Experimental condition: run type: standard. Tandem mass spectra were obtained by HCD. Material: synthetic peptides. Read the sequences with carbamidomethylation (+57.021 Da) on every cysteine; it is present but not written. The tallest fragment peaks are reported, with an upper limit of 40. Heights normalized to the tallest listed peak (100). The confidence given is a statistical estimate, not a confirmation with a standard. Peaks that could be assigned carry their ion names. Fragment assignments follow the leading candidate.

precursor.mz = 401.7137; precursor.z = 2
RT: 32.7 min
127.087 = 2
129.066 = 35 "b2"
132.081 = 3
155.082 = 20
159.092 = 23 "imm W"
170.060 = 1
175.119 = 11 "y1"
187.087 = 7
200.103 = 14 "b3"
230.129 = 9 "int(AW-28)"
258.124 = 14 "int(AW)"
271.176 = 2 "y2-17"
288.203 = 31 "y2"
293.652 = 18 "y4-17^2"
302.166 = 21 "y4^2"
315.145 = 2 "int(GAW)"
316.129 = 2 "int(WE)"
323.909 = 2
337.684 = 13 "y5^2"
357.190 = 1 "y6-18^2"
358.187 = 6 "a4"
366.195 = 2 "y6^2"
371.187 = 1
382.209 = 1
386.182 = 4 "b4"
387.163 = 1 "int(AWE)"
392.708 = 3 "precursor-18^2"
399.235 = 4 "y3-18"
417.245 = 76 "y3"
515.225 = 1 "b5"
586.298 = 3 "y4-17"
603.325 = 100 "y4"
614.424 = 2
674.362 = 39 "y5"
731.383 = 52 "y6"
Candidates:
1) AGAWELR (confidence 0.99)
Modified residues: none; Chemical formula: C36H55N11O10; Calculated mass: 801.4133 Da; Precursor mass error: -0.6 ppm; Share of listed intensity explained: 92%; Cleavages seen: 6 of 6; Order taken from the database: none